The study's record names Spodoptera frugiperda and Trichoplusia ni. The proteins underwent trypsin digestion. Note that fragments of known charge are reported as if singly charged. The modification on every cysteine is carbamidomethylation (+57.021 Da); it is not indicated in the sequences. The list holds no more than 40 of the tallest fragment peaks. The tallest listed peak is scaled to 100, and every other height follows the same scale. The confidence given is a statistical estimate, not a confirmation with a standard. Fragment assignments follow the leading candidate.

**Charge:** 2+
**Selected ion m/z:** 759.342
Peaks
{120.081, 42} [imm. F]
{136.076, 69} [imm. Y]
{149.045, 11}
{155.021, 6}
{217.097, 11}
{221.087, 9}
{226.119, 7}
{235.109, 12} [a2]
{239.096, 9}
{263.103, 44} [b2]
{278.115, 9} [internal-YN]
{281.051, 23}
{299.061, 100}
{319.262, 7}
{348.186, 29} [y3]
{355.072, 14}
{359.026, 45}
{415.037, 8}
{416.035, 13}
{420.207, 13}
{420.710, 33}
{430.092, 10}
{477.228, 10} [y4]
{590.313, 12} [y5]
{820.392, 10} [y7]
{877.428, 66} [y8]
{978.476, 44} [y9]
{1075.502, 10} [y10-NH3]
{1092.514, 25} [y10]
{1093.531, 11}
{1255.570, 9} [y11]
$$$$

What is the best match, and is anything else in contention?
FDYNTGTELESNK
Probability correct: 99%
Close rivals: none

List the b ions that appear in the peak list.
b2.